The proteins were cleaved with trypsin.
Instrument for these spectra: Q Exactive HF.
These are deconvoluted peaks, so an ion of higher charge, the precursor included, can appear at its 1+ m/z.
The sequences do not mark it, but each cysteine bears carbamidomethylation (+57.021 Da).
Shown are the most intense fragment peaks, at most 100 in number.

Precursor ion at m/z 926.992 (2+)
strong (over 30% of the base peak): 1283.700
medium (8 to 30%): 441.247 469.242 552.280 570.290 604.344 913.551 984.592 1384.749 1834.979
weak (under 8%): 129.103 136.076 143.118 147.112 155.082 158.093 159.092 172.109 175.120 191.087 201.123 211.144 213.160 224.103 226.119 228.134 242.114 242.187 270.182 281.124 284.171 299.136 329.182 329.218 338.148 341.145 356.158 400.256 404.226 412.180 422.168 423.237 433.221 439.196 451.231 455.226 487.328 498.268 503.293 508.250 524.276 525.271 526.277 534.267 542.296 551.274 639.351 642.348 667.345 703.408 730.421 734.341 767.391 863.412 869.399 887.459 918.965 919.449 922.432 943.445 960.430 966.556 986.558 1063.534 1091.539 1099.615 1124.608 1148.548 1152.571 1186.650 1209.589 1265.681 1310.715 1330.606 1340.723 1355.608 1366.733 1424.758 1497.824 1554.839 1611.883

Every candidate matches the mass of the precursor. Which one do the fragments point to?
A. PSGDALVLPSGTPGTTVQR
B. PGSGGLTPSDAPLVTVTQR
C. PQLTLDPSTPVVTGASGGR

B (PGSGGLTPSDAPLVTVTQR).

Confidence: secure
Assigned peaks: 155.082 (b2) | 158.093 (y1-NH3) | 175.120 (y1) | 201.123 (int VT) | 211.144 (int PL) | 213.160 (int LV) | 224.103 (b3-H2O) | 228.134 (int GGL) | 242.114 (b3) | 281.124 (b4-H2O) | 299.136 (b4) | 329.182 (int VTQ) | 338.148 (b5-H2O) | 356.158 (b5) | 404.226 (y3) | 441.247 (a6) | 451.231 (b6-H2O) | 469.242 (b6) | 503.293 (y4) | 542.296 (a7) | 552.280 (b7-H2O) | 570.290 (b7) | 604.344 (y5) | 639.351 (a8) | 642.348 (y12++) | 667.345 (b8) | 703.408 (y6) | 869.399 (b10) | 913.551 (y8) | 922.432 (b11-H2O) | 984.592 (y9) | 1099.615 (y10) | 1186.650 (y11) | 1265.681 (y12-H2O) | 1283.700 (y12) | 1366.733 (y13-H2O) | 1384.749 (y13) | 1497.824 (y14) | 1611.883 (y16)